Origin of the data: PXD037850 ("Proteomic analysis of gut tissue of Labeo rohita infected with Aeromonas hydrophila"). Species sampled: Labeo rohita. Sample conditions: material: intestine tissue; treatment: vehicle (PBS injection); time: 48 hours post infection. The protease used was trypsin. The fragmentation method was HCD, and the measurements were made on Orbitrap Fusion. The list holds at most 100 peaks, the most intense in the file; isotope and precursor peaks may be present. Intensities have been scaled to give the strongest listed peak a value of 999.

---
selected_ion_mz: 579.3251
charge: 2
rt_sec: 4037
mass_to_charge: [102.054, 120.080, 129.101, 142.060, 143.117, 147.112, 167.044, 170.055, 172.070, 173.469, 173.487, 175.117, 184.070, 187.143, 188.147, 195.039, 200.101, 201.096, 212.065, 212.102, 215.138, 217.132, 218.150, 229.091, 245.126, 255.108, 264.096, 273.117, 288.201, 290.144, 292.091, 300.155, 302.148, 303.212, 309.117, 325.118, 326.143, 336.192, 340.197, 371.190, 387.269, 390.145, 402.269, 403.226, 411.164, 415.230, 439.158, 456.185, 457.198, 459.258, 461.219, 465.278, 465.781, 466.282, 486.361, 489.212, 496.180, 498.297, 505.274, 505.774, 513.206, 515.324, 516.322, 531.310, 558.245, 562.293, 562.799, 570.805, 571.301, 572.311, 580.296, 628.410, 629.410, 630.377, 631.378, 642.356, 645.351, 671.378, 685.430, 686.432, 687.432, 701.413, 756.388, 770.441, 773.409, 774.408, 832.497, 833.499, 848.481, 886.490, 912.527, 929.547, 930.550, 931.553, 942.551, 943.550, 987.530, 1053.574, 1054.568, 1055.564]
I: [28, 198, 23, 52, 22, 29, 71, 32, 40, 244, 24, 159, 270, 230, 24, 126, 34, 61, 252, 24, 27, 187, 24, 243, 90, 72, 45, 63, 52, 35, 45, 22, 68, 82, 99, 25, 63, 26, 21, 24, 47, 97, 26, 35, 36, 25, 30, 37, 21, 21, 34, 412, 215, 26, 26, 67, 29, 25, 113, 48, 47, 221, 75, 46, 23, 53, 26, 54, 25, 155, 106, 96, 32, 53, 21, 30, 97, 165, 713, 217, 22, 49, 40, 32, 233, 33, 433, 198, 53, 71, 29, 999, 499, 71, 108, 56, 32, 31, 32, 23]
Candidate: NNPFGIQVIR
Estimated confidence: secure
Calculated monoisotopic mass: 1156.6353 Da | Precursor error: +0.3 ppm | Explained intensity: 60% | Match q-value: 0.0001 | Taxon: Labeo rohita
Ion assignments: y8 929.547 | y6 685.430 | y8 13C 930.550 | y7 832.497 | y8(2+) 465.278 | b2-NH3 212.065 | b2 229.091 | y4 515.324 | y6 13C 686.432 | y8(2+) 13C 465.781 | imm(F) 120.080 | y7 13C 833.499 | int(PF-CO) 217.132 | y1 175.117 | b3-NH3 309.117 | y5 628.410 | int(PF) 245.126 | y8 13C2 931.553 | int(PFG) 302.148 | b3 326.143 | a2 201.096 | precursor-NH3(2+) 570.805 | y2 288.201 | y3 387.269 | b5-NH3 513.206 | b4-NH3 456.185 | y5 13C 629.410 | int(PFGIQV) 642.356 | y8-NH3 912.527 | y8(2+) 13C2 466.282 | y4-NH3 498.297 | precursor-NH3(2+) 13C 571.301 | int(PFGI) 415.230 | int(NP) 212.102 | y6 13C2 687.432